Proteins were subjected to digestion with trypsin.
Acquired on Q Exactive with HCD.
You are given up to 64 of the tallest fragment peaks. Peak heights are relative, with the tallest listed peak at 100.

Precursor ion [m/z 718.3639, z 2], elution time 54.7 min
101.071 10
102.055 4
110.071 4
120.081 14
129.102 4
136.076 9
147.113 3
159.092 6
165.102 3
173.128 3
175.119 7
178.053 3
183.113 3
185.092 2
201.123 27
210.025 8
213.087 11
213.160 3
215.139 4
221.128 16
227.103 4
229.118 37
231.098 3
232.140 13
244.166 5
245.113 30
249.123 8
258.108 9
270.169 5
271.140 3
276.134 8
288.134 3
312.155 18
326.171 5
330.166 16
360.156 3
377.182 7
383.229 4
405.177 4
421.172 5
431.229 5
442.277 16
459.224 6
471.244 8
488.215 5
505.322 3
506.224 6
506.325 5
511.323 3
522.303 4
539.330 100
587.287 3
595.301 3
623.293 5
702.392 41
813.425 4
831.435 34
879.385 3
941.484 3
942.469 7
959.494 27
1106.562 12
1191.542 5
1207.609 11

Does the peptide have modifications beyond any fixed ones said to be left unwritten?
The answer is no.

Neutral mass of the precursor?
A neutral mass of 1434.713 Da follows from (m/z − 1.00728) × 2.

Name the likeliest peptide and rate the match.
#1 VETFQEYPPLGR (confidence 0.99)

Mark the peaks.
imm. Q = 101.071, imm. E = 102.055, imm. F = 120.081, imm. Y = 136.076, y_1 = 175.119, a_2 = 201.123, ET-H2O internal = 213.087, TF-CO internal = 221.128, b_2 = 229.118, ET internal = 231.098, y_2 = 232.140, TF internal = 249.123, QE internal = 258.108, FQ internal = 276.134, b_3-H2O = 312.155, b_3 = 330.166, TFQ internal = 377.182, FQE internal = 405.177, QEY internal = 421.172, y_4 = 442.277, b_4-H2O = 459.224, y_8-H2O++ = 471.244, ETFQ internal = 506.224, y_5-NH3 = 522.303, y_5 = 539.330, b_5-H2O = 587.287, y_10-H2O++ = 595.301, y_6 = 702.392, y_7-H2O = 813.425, y_7 = 831.435, b_7-H2O = 879.385, y_8-H2O = 941.484, y_8-NH3 = 942.469, y_8 = 959.494, y_9 = 1106.562, y_10 = 1207.609